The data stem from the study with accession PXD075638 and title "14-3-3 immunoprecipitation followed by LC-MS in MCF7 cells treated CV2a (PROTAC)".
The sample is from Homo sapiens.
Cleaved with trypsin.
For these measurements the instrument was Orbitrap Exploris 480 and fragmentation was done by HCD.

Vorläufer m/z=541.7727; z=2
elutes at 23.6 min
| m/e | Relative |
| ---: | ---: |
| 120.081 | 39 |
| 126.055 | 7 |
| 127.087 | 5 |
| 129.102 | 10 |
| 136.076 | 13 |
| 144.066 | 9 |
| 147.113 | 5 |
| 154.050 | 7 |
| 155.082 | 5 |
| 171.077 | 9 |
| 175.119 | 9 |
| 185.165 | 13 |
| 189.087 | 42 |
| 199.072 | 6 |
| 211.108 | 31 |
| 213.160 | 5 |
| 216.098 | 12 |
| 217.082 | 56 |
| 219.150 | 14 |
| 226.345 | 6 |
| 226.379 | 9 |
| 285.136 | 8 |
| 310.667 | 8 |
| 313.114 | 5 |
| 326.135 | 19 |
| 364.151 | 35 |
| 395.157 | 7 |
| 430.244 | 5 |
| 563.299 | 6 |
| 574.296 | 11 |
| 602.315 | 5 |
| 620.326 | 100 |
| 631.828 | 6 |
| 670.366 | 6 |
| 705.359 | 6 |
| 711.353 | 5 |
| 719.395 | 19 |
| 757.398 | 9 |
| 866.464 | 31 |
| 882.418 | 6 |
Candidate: SEFVPSTSTK (90%)
Chemical formula: C47H75N11O18
Calculated mass: 1081.5292 Da
Protein match: Intermembrane lipid transfer protein VPS13D (VPS13D, Q5THJ4)
Species: Homo sapiens
Residues whose order the peaks leave open: S1-E2, P5-T9
Peaks accounted for:
mz,ion
147.11,y1
620.33,y6
310.67,y6++
719.40,y7
866.46,y8
217.08,b2
364.15,b3
129.10,y1-H2O
602.32,y6-H2O
199.07,b2-H2O
189.09,a2
120.08,Imm-F